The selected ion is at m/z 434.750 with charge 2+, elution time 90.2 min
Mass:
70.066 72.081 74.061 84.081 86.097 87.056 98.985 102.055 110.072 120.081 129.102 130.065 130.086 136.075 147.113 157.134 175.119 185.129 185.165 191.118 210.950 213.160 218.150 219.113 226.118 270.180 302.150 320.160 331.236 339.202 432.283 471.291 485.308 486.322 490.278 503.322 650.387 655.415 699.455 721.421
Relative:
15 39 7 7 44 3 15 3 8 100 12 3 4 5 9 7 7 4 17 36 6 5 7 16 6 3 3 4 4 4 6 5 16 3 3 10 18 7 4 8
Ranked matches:
1. FAFATLAK (near certain)
Chemical formula: C43H65N9O10; Calculated mass: 867.4854 Da; Share of listed intensity explained: 66%; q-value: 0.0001; Observed mass: 867.485 Da; Order not fixed by the main ion series: none
Ion assignments:
- 120.08: immonium F
- 86.10: immonium L/I
- 191.12: a_2
- 650.39: y_6
- 219.11: b_2
- 485.31: y_5-18
- 129.10: y_1-18
- 503.32: y_5
- 147.11: y_1
- 721.42: y_7
- 157.13: int(LA-28)
- 218.15: y_2
- 74.06: immonium T
- 84.08: immonium K-17
- 432.28: y_4
- 331.24: y_3
- 320.16: int(FAT)
- 130.09: y_1-17
- 185.13: int(LA)
- 302.15: int(FAT-18)

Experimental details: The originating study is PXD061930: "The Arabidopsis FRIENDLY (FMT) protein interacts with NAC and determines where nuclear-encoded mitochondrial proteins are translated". Sample source (organism): Arabidopsis thaliana. Conditions of this sample: material: seedlings; time: 8 days growth, 6 h biotin labelling; medium: liquid medium; extract: streptavidin-purified biotinylated proteins, on-bead trypsin digest. Enzymatic digestion was performed using trypsin. Instrument of acquisition: Q Exactive Plus.